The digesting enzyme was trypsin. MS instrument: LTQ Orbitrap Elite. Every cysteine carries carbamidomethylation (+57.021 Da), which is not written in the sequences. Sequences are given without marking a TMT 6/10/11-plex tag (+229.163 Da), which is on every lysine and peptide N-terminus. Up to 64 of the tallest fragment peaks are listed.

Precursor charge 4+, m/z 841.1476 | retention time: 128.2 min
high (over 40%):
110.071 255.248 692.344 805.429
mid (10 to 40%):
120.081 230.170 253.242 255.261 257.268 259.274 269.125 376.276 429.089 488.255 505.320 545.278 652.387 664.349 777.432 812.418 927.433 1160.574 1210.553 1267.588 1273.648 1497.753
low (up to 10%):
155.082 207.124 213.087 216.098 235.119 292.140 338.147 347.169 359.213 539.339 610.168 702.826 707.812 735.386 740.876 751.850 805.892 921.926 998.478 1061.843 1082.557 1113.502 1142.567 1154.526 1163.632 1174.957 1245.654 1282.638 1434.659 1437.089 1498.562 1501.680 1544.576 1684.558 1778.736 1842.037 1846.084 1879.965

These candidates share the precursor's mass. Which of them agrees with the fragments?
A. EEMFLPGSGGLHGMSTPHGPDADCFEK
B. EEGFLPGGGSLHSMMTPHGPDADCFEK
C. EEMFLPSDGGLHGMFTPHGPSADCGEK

B = EEGFLPGGGSLHSMMTPHGPDADCFEK.

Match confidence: 99%
Explained peaks:
  376.28 y1
  505.32 y2
  652.39 y3
  812.42 y4
  927.43 y5
  998.48 y6
  1113.50 y7
  1210.55 y8
  1267.59 y9
  702.83 y10^2
  1501.68 y11
  359.21 b1
  488.26 b2
  545.28 b3
  692.34 b4
  805.43 b5
  1160.57 b10
  1273.65 b11
  1497.75 b13
  1142.57 b10-H2O
  805.89 b14-H2O^2
  921.93 b16-H2O^2
  664.35 a4
  777.43 a5
  155.08 internal PG
  207.12 internal PH-CO
  213.09 internal PD
  235.12 internal PH
  269.13 internal PGGG
  292.14 internal PHG
  110.07 H immonium
  120.08 F immonium
  230.17 whole tag